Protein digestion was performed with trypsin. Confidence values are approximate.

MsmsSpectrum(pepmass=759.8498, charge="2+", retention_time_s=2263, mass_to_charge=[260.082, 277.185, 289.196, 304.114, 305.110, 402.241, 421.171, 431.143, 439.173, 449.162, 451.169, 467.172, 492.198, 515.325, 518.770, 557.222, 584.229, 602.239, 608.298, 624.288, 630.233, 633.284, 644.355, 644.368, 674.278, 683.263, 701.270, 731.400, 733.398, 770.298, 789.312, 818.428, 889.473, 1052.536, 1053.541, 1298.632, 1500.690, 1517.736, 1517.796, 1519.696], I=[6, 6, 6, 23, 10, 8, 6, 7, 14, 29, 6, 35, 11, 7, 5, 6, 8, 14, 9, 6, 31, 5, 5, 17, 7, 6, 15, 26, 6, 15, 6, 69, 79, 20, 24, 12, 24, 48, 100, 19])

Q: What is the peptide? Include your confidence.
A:
1. SDTYYASSELNLR - 99%

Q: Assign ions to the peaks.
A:
y8	889.47
y7	818.43
b4	467.17
b5	630.23
b4-H2O	449.16
y6	731.40
y9 M+1	1053.54
b3	304.11
y9	1052.54
y5	644.37
b7-H2O	770.30
b6	701.27
a5	602.24
y11-H2O	1298.63
y10++	608.30
y3	402.24
y4	515.33
b6-H2O	683.26

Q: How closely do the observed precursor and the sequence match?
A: Calc. m/z 759.8572, error -9.7 ppm.

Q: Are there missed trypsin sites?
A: Count: 0.